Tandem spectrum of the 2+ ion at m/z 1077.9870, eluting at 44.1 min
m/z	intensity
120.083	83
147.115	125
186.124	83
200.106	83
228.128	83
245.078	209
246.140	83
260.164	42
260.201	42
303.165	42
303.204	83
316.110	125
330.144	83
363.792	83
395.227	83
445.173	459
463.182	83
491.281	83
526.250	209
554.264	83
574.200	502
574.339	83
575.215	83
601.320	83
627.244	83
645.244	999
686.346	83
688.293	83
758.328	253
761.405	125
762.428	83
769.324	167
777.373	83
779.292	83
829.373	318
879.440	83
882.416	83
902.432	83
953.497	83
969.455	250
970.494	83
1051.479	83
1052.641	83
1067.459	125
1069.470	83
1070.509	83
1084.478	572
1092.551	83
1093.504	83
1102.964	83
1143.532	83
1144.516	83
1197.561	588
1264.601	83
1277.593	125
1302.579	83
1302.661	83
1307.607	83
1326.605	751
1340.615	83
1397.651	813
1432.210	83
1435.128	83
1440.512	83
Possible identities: {"(-17.03)-QAFDEAIAELDSLNEESYK": 0.99}
Modified residues: cyclisation to pyroglutamate on the N-terminus
Molecular formula: C94H139N21O37
Calculated monoisotopic mass: 2153.9641 Da
Mass error: -2.1 ppm
Share of listed intensity explained: 61%
Backbone bonds with an ion: 12 of 18
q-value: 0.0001
Order taken from the database: Q1-F3, E5-A6, N14-E15, E16-Y18
Annotated peaks: 120.083 imm(F), 147.115 y1, 245.078 internal DE, 330.144 b3, 445.173 b4, 463.182 internal AFDE, 526.250 y4, 627.244 b6-H2O, 645.244 b6, 758.328 b7, 769.324 y6, 829.373 b8, 882.416 y7, 969.455 y8, 1067.459 y9-NH3, 1069.470 parent-NH3++, 1084.478 y9, 1197.561 y10, 1326.605 y11, 1397.651 y12

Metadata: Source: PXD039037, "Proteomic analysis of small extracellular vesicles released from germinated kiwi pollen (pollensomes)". Sample organism: Actinidia chinensis. Peptides were generated by digestion with trypsin. Instrument: TripleTOF 6600.